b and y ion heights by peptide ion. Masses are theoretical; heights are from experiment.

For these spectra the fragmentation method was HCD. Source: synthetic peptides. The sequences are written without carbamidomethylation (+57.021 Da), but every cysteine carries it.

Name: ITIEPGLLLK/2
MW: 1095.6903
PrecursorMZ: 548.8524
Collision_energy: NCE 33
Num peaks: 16
147.113 4 y(1)
215.139 44 b(2)
260.197 4 y(2)
320.723 6 y(6)^2+
328.223 1 b(3)
373.281 8 y(3)
457.266 2 b(4)
486.365 2 y(4)
543.386 4 y(5)
611.340 1 b(6)
640.439 100 y(6)
724.424 2 b(7)
769.482 28 y(7)
837.508 1 b(8)
882.566 44 y(8)
983.614 27 y(9)

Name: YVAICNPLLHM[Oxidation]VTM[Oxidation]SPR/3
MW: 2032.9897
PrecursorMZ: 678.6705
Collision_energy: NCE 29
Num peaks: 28
175.119 1 y(1)
263.139 60 b(2)
272.172 3 y(2)
334.176 39 b(3)
359.204 3 y(3)
447.260 2 b(4)
495.728 4 y(8)^2+
506.239 2 y(4)
552.270 3 y(9)^2+
607.287 7 y(5)
607.291 7 b(5)
608.812 1 y(10)^2+
657.339 30 y(11)^2+
706.355 6 y(6)
714.360 15 y(12)^2+
714.362 15 b(12)^2+
721.334 1 b(6)
794.376 51 y(13)^2+
818.387 1 b(7)
850.918 27 y(14)^2+
853.391 6 y(7)
886.436 100 y(15)^2+
935.970 6 y(16)^2+
990.450 15 y(8)
1103.534 4 y(9)
1313.670 4 y(11)
1427.713 1 y(12)
1427.717 1 b(12)

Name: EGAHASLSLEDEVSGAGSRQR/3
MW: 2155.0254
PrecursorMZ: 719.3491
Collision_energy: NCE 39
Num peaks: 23
175.119 53 y(1)
187.071 15 b(2)
303.178 12 y(2)
395.167 27 b(4)
409.715 17 y(8)^2+
459.249 43 y(9)^2+
466.204 19 b(5)
523.771 93 y(10)^2+
553.237 7 b(6)
581.284 25 y(11)^2+
645.805 14 y(12)^2+
666.321 5 b(7)
702.347 15 y(13)^2+
731.391 11 y(7)
745.863 47 y(14)^2+
753.353 10 b(8)
802.405 50 y(15)^2+
818.423 21 y(8)
845.921 100 y(16)^2+
881.440 90 y(17)^2+
917.491 6 y(9)
949.969 7 y(18)^2+
1046.534 8 y(10)

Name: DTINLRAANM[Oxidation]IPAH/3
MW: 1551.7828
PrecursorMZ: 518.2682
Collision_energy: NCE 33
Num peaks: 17
156.077 100 y(1)
217.082 13 b(2)
227.114 4 y(2)
324.167 33 y(3)
330.166 1 b(3)
437.251 5 y(4)
485.259 1 b(9)^2+
498.756 3 y(9)^2+
555.298 6 y(10)^2+
557.293 1 b(5)
612.319 27 y(11)^2+
668.861 14 y(12)^2+
698.329 2 y(6)
784.431 1 b(7)
840.403 1 y(8)
855.468 1 b(8)
969.511 1 b(9)

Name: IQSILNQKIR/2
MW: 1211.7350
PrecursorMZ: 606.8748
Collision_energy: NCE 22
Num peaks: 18
175.119 10 y(1)
242.150 55 b(2)
288.203 6 y(2)
329.182 15 b(3)
416.298 5 y(3)
442.266 8 b(4)
486.303 32 y(8)^2+
544.357 4 y(4)
550.333 34 y(9)^2+
658.399 16 y(5)
669.393 3 b(6)
771.484 34 y(6)
797.452 4 b(7)
884.568 12 y(7)
925.547 2 b(8)
971.600 100 y(8)
1038.631 8 b(9)
1099.658 2 y(9)

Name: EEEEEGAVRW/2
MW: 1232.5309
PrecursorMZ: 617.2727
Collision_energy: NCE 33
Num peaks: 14
205.097 4 y(1)
259.092 40 b(2)
361.198 30 y(2)
388.135 8 b(3)
460.267 24 y(3)
488.230 1 y(8)^2+
517.178 2 b(4)
531.304 17 y(4)
588.325 100 y(5)
717.368 60 y(6)
846.410 41 y(7)
975.453 41 y(8)
1029.448 2 b(9)
1104.496 2 y(9)

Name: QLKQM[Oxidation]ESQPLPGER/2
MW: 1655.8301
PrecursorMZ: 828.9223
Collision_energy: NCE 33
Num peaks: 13
175.119 22 y(1)
242.150 9 b(2)
361.183 6 y(3)
370.245 6 b(3)
458.236 100 y(4)
668.373 76 y(6)
708.351 34 y(12)^2+
796.431 12 y(7)
883.463 37 y(8)
1012.506 21 y(9)
1159.541 17 y(10)
1287.600 17 y(11)
1415.695 9 y(12)

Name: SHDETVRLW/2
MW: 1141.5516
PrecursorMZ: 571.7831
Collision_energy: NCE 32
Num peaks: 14
205.097 5 y(1)
225.098 68 b(2)
318.181 2 y(2)
340.125 12 b(3)
413.196 7 b(7)^2+
469.168 4 b(4)
469.738 4 b(8)^2+
474.282 5 y(3)
528.267 35 y(8)^2+
573.351 5 y(4)
674.398 15 y(5)
803.441 30 y(6)
825.385 1 b(7)
918.468 100 y(7)